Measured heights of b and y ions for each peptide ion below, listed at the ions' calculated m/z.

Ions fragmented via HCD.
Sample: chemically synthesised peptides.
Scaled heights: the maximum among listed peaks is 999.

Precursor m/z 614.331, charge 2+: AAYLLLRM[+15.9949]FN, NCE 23
133.061 : 260 y1
143.081 : 90 b2
280.129 : 180 y2
306.145 : 769 b3
401.253 : 40 b7^2
405.221 : 40 y6^2
419.229 : 609 b4
427.165 : 140 y3
461.763 : 90 y7^2
474.770 : 310 b8^2
532.313 : 509 b5
543.294 : 529 y8^2
548.305 : 80 b9^2
578.813 : 50 y9^2
583.266 : 669 y4
645.397 : 190 b6
696.350 : 999 y5
801.498 : 190 b7
809.434 : 969 y6
922.518 : 430 y7
948.534 : 260 b8
1085.581 : 120 y8
1095.602 : 230 b9

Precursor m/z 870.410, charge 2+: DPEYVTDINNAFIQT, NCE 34
120.066 : 162 y1
213.087 : 599 b2
248.124 : 462 y2
342.130 : 999 b3
361.208 : 100 y3
505.193 : 562 b4
604.261 : 512 b5
705.309 : 312 b6
820.336 : 375 b7
933.420 : 337 b8
1047.463 : 200 b9
1161.506 : 87 b10
1232.543 : 187 b11

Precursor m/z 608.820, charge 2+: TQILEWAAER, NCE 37
175.119 : 240 y1
230.114 : 999 b2
304.162 : 40 y2
343.198 : 150 b3
375.199 : 80 y3
446.236 : 130 y4
456.282 : 10 b4
632.315 : 400 y5
761.358 : 370 y6
874.442 : 609 y7
987.526 : 569 y8

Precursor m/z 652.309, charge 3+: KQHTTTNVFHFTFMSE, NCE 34
148.060 : 999 y1
235.092 : 879 y2
257.161 : 50 b2
298.661 : 10 b5^2
366.133 : 30 y3
394.220 : 70 b3
406.206 : 40 b7^2
455.741 : 50 b8^2
495.267 : 20 b4
529.275 : 60 b9^2
596.315 : 20 b5
597.804 : 220 b10^2
671.339 : 130 b11^2
697.363 : 40 b6
721.862 : 190 b12^2
795.397 : 100 b13^2
811.406 : 30 b7
860.917 : 30 b14^2
910.474 : 50 b8
1057.542 : 100 b9
1194.601 : 20 b10

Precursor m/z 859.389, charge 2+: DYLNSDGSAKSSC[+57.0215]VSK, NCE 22
234.145 : 306 y2
279.098 : 106 b2
392.182 : 106 b3
506.225 : 59 b4
606.780 : 59 y12^2
663.801 : 435 y13^2
667.308 : 247 y6
708.284 : 458 b6
720.343 : 364 y14^2
795.403 : 212 y7
801.875 : 999 y15^2
866.440 : 188 y8
1010.494 : 740 y10
1125.521 : 200 y11
1212.552 : 94 y12
1326.595 : 212 y13
1484.632 : 71 b14